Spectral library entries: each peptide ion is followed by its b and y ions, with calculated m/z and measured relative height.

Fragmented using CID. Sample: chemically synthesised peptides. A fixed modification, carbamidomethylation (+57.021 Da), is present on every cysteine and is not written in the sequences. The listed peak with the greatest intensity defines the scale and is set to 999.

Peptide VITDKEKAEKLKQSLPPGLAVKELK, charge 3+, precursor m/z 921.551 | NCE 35
517.334 20 y4
526.329 80 y10^2
628.366 20 b11^2
686.372 20 b6
687.440 20 y6
692.414 70 b12^2
754.464 20 y14^2
756.443 40 b13^2
799.959 40 b14^2
800.524 30 y7
814.467 30 b7
856.501 999 b15^2
857.545 190 y8
875.053 30 y16^2
885.504 20 b8
905.028 40 b16^2
954.598 40 y9
975.093 30 y18^2
1014.547 30 b9
1039.141 40 y19^2
1051.651 669 y10
1074.125 20 b20^2
1103.662 40 y20^2
1123.660 50 b21^2
1142.642 20 b10
1164.735 30 y11
1167.710 20 y21^2
1187.707 30 b22^2
1251.767 80 y12
1255.726 20 b11
1275.747 20 y23^2
1308.770 10 b24^2
1379.826 20 y13
1711.995 30 b15

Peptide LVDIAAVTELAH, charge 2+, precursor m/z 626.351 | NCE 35
213.160 120 b2
227.114 50 y2
328.187 320 b3
340.198 100 y3
441.271 210 b4
469.241 400 y4
512.308 390 b5
520.275 20 y10^2
569.809 50 y11^2
570.288 839 y5
583.345 440 b6
669.357 609 y6
682.413 490 b7
740.394 969 y7
783.461 290 b8
811.431 999 y8
912.504 90 b9
924.515 140 y9
1025.588 70 b10
1039.542 749 y10
1096.625 60 b11

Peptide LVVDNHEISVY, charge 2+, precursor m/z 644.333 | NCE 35
182.081 41 y1
213.160 71 b2
281.150 92 y2
312.228 41 b3
368.182 184 y3
404.203 20 b7^2
427.255 92 b4
431.209 20 y7^2
460.745 41 b8^2
481.266 102 y4
488.722 41 y8^2
504.261 642 b9^2
538.256 235 y9^2
541.298 41 b5
553.796 958 b10^2
587.791 102 y10^2
610.308 41 y5
678.357 41 b6
747.367 20 y6
807.400 112 b7
861.410 51 y7
920.484 999 b8
976.437 224 y8
1007.516 520 b9
1075.505 336 y9
1106.584 652 b10
1174.574 10 y10

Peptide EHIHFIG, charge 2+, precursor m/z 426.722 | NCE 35
189.123 116 y2
267.109 70 b2
332.664 139 b5^2
336.192 70 y3
362.200 93 y6^2
380.193 627 b3
389.206 999 b6^2
473.251 70 y4
517.252 93 b4
586.335 163 y5
664.320 302 b5

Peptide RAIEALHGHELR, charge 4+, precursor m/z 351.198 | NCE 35
171.118 20 b3^2
175.119 60 y1
185.440 100 y4^3
209.126 20 y3^2
228.146 200 b2
235.640 20 b4^2
250.133 260 y6^3
264.489 20 b7^3
271.158 80 b5^2
277.656 40 y4^2
283.496 30 b8^3
288.203 360 y2
306.167 450 y5^2
311.507 519 y8^3
327.700 80 b6^2
329.182 519 b9^3
341.230 679 b3
372.197 50 b10^3
374.696 999 y6^2
392.216 40 y10^3
396.230 50 b7^2
409.891 40 b11^3
415.895 60 y11^3
417.246 190 y3
424.741 30 b8^2
431.238 350 y7^2
466.757 959 y8^2
470.272 430 b4
493.270 110 b9^2
531.278 180 y9^2
541.309 250 b5
554.305 60 y4
557.791 10 b10^2
587.820 50 y10^2
611.326 130 y5
654.393 50 b6
748.385 10 y6

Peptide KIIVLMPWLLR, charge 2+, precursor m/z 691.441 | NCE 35
242.186 109 b2
288.203 65 y2
355.270 109 b3
398.262 22 b7^2
401.287 65 y3
408.233 43 y6^2
454.339 326 b4
464.775 22 y7^2
491.301 65 b8^2
514.310 152 y8^2
547.843 217 b9^2
567.423 434 b5
570.852 174 y9^2
587.366 152 y4
604.385 65 b10^2
627.394 239 y10^2
684.419 999 y5
698.463 130 b6
795.516 43 b7
815.460 934 y6
928.544 912 y7
1027.612 803 y8
1094.679 87 b9
1140.696 956 y9
1207.764 87 b10
1253.780 434 y10

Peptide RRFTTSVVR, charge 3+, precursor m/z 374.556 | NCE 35
157.108 110 b2^2
175.119 561 y1
187.132 68 y3^2
230.643 68 b3^2
274.187 287 y2
281.171 41 y5^2
313.210 41 b2
331.690 68 b5^2
375.206 27 b6^2
424.741 671 b7^2
460.288 999 y4
474.275 602 b8^2
483.280 383 y8^2
561.336 192 y5
662.383 55 y6
809.452 41 y7
848.474 41 b7

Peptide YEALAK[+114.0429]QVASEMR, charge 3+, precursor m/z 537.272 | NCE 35
293.113 190 b2
297.139 10 y5^2
306.159 50 y2
346.673 20 y6^2
364.150 90 b3
395.708 10 b6^2
410.703 20 y7^2
435.202 50 y3
459.738 40 b7^2
477.234 60 b4
509.272 100 b8^2
522.234 210 y4
544.790 20 b9^2
548.271 60 b5
567.290 180 y9^2
588.306 10 b10^2
593.271 400 y5
623.832 140 y10^2
652.828 20 b11^2
659.351 999 y11^2
692.340 120 y6
723.872 60 y12^2
790.409 30 b6
820.398 30 y7
918.468 20 b7

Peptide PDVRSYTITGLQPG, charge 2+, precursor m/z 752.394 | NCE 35
301.151 30 y3
410.203 20 b7^2
468.257 30 b4
471.256 20 y5
517.269 20 b9^2
545.780 110 b10^2
555.289 20 b5
572.304 60 y6
596.820 20 y11^2
602.322 170 b11^2
646.354 20 y12^2
666.351 999 b12^2
685.388 80 y7
703.867 60 y13^2
714.878 150 b13^2
718.352 50 b6
786.436 20 y8
819.400 40 b7
932.484 160 b8
1033.531 70 b9
1090.553 50 b10
1203.637 180 b11
1331.695 410 b12